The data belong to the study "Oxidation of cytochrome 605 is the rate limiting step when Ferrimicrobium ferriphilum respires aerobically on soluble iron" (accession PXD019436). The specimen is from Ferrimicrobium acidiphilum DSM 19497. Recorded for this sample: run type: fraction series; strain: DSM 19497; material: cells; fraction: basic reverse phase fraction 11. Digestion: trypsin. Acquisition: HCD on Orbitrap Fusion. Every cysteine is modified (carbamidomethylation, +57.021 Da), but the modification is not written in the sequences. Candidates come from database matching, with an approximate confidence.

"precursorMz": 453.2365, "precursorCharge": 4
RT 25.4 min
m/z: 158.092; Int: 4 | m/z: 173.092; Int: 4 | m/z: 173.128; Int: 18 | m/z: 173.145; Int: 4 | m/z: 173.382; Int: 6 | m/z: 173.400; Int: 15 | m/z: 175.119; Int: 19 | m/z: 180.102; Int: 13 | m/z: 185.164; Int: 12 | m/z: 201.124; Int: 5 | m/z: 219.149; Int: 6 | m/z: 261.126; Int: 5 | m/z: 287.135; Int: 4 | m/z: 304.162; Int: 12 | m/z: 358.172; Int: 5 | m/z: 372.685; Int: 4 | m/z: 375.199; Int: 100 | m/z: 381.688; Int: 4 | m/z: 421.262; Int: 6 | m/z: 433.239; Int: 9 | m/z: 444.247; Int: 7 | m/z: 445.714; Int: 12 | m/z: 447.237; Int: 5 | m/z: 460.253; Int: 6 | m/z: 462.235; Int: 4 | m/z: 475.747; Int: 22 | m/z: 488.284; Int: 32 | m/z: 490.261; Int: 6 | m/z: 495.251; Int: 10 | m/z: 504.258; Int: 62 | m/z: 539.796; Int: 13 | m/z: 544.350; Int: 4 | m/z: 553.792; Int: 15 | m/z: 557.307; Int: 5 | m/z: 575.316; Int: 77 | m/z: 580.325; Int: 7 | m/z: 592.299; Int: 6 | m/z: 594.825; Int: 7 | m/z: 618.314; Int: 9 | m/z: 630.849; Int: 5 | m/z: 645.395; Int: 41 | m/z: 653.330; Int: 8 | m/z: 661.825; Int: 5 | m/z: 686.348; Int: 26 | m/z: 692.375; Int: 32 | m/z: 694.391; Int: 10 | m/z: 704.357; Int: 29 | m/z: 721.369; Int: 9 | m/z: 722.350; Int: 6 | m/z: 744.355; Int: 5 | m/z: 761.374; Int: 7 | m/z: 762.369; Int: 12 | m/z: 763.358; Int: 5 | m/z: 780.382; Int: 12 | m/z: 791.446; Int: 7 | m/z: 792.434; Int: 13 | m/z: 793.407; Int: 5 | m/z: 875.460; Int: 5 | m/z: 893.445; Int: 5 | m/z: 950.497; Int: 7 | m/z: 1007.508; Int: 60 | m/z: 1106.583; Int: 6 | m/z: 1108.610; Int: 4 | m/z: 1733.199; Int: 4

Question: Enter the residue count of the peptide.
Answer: The peptide is 17 residues long.

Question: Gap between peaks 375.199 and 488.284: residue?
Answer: The gap equals 113.085 and corresponds to leucine or isoleucine (L/I), which has a residue mass of 113.084.

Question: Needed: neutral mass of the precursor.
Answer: It comes to 1808.917 Da, via (m/z − 1.00728) × 4.

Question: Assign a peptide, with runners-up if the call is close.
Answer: VFHHATSLGGVESLAER [firm, 99%]

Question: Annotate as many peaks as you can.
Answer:
175.119,y1
304.162,y2
375.199,y3
488.284,y4
575.316,y5
704.357,y6
592.299,b5
780.382,b7
447.237,b8^2+
475.747,b9^2+
1007.508,b10
504.258,b10^2+
1106.583,b11
553.792,b11^2+
618.314,b12^2+
661.825,b13^2+
158.092,y1-17
287.135,y2-17
358.172,y3-17
557.307,y5-18
686.348,y6-18
762.369,b7-18
381.688,b7-18^2+
875.460,b8-18
495.251,b10-18^2+
219.149,a2
173.092,int AT
173.128,int SL-28
201.124,int SL

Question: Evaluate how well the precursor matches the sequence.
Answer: With a calculated m/z of 453.2365, the error comes to 0.0 ppm.

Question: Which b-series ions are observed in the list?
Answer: b5, b7, b8, b9, b10, b11, b12 and b13.

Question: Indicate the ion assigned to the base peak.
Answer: Peak at m/z 375.199, assigned y3: the last 3 residues (AER), charge 1+.

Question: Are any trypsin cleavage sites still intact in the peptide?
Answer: Missed cleavages: none.